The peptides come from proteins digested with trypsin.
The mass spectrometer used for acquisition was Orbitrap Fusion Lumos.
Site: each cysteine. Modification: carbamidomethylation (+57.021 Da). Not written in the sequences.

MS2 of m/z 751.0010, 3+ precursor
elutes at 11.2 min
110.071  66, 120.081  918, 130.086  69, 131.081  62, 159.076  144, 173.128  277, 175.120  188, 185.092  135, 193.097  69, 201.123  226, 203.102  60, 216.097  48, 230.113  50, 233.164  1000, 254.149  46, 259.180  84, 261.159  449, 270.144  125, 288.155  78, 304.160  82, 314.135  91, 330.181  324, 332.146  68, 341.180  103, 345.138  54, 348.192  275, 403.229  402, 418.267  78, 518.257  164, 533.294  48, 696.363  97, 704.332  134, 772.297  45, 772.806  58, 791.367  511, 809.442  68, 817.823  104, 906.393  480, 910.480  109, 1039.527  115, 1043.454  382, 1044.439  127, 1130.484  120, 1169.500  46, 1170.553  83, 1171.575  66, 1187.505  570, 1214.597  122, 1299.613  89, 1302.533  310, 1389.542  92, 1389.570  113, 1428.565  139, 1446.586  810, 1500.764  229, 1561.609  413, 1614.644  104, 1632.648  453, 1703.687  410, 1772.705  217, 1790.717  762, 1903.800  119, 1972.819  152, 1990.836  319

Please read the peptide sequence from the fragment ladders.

The precursor has m/z 751.0010 and charge 3+, which gives a neutral mass of 2249.981 Da.

The y ions, taken from the C-terminus, build up from water plus a proton (19.018):
y1 175.120: +156.102 = R
y2 304.160: +129.040 = E
y3 403.229: +99.069 = V
y4 518.257: +115.028 = D
y5 704.332: +186.075 = W
y6 791.367: +87.035 = S
y7 906.393: +115.026 = D
y8 1043.454: +137.061 = H
y9 1130.484: +87.030 = S
y10 1187.505: +57.021 = G
y11 1302.533: +115.028 = D
y12 1389.570: +87.037 = S
y13 1446.586: +57.016 = G
y14 1561.609: +115.023 = D
y15 1632.648: +71.039 = A
y16 1703.687: +71.039 = A
y17 1790.717: +87.030 = S
y18 1903.800: +113.083 = L/I
y19 1990.836: +87.036 = S
The last y ion falls 260.15 short of MH+, which corresponds to maybe F + L/I; order not shown

b ions in order from the N-terminus, measured from a proton (1.007):
b2 261.159: +260.152 = maybe F + L/I; order not shown
b3 348.192: +87.033 = S

The steps fix [260.152]SLSAADGSDGSHDSWDVER, where a mass stands for residues that they leave open. I and L are not distinguished.

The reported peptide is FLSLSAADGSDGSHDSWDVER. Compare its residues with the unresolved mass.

- FL: calculated 260.152, observed 260.152
The whole peptide comes to 2249.983 Da, against 2249.981 measured.

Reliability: 0.99
Assigned peaks:
175.120: y1
304.160: y2
403.229: y3
518.257: y4
704.332: y5
791.367: y6
906.393: y7
1043.454: y8
1130.484: y9
1187.505: y10
1302.533: y11
1389.570: y12
1446.586: y13
1561.609: y14
1632.648: y15
1703.687: y16
1790.717: y17
1903.800: y18
1990.836: y19
261.159: b2
348.192: b3
1169.500: y10-H2O
1428.565: y13-H2O
1614.644: y15-H2O
1772.705: y17-H2O
1972.819: y19-H2O
330.181: b3-H2O
233.164: a2
131.081: SA-CO internal
159.076: SA internal
173.128: LS-CO internal
201.123: LS internal
230.113: SAA internal
270.144: SLS-H2O internal
288.155: SLS internal
345.138: SAAD internal
110.071: imm(H)
120.081: imm(F)